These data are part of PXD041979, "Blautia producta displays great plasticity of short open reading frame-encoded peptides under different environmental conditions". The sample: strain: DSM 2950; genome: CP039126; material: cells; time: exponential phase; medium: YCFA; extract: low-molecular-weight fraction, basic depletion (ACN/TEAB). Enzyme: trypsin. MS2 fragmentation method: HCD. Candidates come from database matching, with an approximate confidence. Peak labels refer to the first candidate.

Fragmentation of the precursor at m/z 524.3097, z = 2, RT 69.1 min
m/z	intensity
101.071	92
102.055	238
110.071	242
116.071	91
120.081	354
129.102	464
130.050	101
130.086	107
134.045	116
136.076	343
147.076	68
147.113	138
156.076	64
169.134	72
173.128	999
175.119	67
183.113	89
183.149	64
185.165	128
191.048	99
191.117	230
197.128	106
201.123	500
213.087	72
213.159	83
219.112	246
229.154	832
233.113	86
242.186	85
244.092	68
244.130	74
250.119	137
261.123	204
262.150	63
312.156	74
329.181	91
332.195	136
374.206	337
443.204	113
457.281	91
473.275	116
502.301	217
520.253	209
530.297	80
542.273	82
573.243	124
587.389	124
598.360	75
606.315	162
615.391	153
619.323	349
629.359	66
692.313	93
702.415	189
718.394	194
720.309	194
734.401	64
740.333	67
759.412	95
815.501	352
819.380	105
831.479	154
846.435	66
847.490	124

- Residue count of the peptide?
  9 residues long.

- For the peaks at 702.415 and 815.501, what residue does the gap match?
  The residue mass of leucine or isoleucine (L/I) is 113.084, which matches the gap of 113.086.

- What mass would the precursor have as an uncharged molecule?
  From (m/z − 1.00728) × 2 we get 1046.605 Da.

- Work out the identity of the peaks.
  134.045 y1 +D
233.113 y2 +V
606.315 y5 +PYL
734.401 y6 +K
847.490 y7 +L
201.123 b2 +TV
702.415 b6
815.501 b7 +L
183.113 b2-H2O
173.128 a2
374.206 internal-PYL
473.275 internal-PYLV
502.301 internal-LKPY
136.076 imm Y

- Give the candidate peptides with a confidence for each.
  TVLKPYLVD
Assignment confidence: 0.99

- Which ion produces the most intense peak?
  The peak at m/z 173.128 is the ion a2, which here means the first 2 residues (TV), charge 1+, minus CO.

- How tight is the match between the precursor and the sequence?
  Against the calculated m/z of 524.3079, the error is +3.5 ppm.